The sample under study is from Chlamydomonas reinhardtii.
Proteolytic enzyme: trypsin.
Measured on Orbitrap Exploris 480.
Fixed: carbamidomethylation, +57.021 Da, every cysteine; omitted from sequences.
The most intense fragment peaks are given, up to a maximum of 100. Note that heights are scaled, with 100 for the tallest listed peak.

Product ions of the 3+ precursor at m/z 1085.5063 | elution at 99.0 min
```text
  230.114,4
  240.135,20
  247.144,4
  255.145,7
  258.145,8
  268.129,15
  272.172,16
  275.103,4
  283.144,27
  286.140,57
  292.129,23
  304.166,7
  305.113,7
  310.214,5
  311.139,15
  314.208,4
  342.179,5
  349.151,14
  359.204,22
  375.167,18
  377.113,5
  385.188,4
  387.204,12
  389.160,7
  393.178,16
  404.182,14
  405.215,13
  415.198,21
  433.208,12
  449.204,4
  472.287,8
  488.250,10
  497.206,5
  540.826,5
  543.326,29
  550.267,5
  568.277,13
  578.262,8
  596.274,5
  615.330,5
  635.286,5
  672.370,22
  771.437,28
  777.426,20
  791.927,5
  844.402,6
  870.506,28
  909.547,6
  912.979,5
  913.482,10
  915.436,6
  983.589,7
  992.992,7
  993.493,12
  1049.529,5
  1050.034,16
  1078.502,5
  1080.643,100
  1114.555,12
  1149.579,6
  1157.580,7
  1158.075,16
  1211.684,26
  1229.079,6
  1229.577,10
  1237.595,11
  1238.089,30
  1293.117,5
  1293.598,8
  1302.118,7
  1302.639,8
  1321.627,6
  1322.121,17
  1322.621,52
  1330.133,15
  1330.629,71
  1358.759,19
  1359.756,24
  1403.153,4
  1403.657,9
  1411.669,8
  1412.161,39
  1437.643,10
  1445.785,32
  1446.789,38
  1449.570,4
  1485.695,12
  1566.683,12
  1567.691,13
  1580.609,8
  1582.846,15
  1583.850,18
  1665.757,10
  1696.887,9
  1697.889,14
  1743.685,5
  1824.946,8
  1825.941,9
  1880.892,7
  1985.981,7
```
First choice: EGVFYGQCSELCGANHSFMPIVVEAISPR 0.99
Mass error: -0.7 ppm | Share of listed intensity explained: 62% | Observed mass: 3253.497 Da | Order not fixed by the main ion series: E1-V3, G6-Q7, S9-E10, G13-A14, P28-R29
What each peak is: int. VF = 247.144, y2-NH3 = 255.145, a3 = 258.145, b3-H2O = 268.129, y2 = 272.172, int. FY-CO = 283.144, b3 = 286.140, int. GVF = 304.166, int. PIV = 310.214, int. FY = 311.139, y3-NH3 = 342.179, int. YGQ = 349.151, y3 = 359.204, int. CSE = 377.113, a4 = 405.215, b4-H2O = 415.198, b4 = 433.208, y4 = 472.287, y10++ = 540.826, y5 = 543.326, a5 = 568.277, b5-H2O = 578.262, b5 = 596.274, b6-H2O = 635.286, y6 = 672.370, y7 = 771.437, y14++ = 791.927, y8 = 870.506, y17++ = 912.979, y17++ isotope = 913.482, y9 = 983.589, y18++ = 992.992, y18++ isotope = 993.493, y19++ = 1049.529, y10 = 1080.643, y21++ = 1157.580, y21++ isotope = 1158.075, y11 = 1211.684, y22-NH3++ = 1229.079, y22-NH3++ isotope = 1229.577, y22++ = 1237.595, y22++ isotope = 1238.089, y24++ = 1330.133, y12 = 1358.759, y12 isotope = 1359.756, y25-NH3++ = 1403.153, y25-NH3++ isotope = 1403.657, y25++ = 1411.669, y13 = 1445.785, y13 isotope = 1446.789, y14 = 1582.846, y14 isotope = 1583.850, y15 = 1696.887, y15 isotope = 1697.889, y17 = 1824.946, y17 isotope = 1825.941